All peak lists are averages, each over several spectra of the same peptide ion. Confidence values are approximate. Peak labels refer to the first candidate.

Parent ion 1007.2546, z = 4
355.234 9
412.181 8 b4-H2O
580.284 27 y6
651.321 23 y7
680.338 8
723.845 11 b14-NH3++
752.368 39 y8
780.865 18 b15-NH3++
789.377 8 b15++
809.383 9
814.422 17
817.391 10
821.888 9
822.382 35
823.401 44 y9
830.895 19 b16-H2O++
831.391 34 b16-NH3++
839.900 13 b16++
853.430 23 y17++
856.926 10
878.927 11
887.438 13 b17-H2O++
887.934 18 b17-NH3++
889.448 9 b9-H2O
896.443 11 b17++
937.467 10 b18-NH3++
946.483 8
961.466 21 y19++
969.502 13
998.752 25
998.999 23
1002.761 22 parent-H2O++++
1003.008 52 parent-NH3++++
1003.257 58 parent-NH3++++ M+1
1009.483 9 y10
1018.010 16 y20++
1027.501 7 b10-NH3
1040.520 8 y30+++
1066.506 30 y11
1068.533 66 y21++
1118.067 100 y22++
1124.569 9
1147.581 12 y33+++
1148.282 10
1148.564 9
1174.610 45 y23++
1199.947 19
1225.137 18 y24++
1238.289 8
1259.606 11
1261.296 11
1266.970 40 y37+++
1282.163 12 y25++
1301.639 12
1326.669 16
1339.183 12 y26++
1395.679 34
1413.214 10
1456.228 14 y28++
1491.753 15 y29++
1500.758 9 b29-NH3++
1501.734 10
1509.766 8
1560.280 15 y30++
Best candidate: QVSDGVAHIHASFNNTIVTITDRQGNALGWATAGGSGFR (prob. 0.99)
Molecular formula: C174H269N55O56 | Calculated monoisotopic mass: 4024.9892 Da | Matched intensity: 72% | Bond coverage: 20 of 38 | Protein's organism: Escherichia coli

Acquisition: Origin (species): Escherichia coli. The spectra were recorded with HCD fragmentation.